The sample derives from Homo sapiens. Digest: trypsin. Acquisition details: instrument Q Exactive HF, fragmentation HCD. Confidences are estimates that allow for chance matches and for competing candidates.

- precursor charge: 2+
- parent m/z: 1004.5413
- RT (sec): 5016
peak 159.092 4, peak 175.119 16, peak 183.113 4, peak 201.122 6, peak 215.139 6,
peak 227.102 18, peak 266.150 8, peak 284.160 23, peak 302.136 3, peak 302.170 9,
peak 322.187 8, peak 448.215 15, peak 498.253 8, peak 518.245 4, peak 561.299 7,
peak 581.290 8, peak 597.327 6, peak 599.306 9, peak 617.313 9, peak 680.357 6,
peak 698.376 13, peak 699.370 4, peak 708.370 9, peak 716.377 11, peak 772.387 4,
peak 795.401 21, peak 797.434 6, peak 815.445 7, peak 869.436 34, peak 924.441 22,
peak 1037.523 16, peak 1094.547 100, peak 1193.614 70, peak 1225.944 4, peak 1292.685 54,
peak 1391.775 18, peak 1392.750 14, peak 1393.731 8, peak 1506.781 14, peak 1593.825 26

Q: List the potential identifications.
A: VTTLSDVVVGLESFIGSER
Reliability: 0.90

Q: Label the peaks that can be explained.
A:
mz,ion
1094.547,y(10)
1193.614,y(11)
1292.685,y(12)
1593.825,y(15)
284.160,b(3)-H2O
924.441,y(8)
795.401,y(7)
1037.523,y(9)
175.119,y(1)
448.215,y(4)
1506.781,y(14)
698.376,b(7)-H2O
716.377,b(7)
599.306,b(6)-H2O
617.313,b(6)
708.370,y(6)
302.170,b(3)
561.299,y(5)
815.445,b(8)
797.434,b(8)-H2O
215.139,int(TL)
201.122,b(2)
183.113,b(2)-H2O
302.136,int(SDV)

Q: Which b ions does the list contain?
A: b2, b3, b6, b7 and b8.